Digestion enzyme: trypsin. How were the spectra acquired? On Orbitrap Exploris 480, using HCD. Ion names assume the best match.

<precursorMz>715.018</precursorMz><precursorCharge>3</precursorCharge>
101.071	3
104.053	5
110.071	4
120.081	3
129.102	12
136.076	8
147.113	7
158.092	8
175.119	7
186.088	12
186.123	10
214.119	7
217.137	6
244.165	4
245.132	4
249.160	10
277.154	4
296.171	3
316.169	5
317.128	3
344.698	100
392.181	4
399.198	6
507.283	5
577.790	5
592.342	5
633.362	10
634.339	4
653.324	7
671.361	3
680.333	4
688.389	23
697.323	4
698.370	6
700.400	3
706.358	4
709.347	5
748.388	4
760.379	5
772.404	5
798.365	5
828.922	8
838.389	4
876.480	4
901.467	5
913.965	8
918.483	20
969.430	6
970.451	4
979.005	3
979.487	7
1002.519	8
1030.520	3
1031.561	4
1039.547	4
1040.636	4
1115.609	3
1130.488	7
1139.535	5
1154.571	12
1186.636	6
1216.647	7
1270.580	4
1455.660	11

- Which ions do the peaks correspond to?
  175.119 y1; 296.171 y4^2; 688.389 y5; 344.698 y5^2; 507.283 y8^2; 760.379 y12^2; 913.965 y15^2; 979.487 y16^2; 653.324 y16^3; 186.088 b2; 317.128 b3; 838.389 b8; 1130.488 b10; 1455.660 b13; 671.361 y5-NH3; 158.092 a2; 709.347 precursor-NH3^3; 104.053 imm. M; 110.071 imm. H; 136.076 imm. Y

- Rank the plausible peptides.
  NAMGLHDVYEPLDPPYRR
Confidence in the match: near certain
Another precursor seems to contribute: YIDYKDPEFLK/2 at m/z 715.86, with 147.113 y1; 277.154 b2; 392.181 b3; 633.362 y5; 748.388 y6; 798.365 b6; 876.480 y7; 1039.547 y8; 1154.571 y9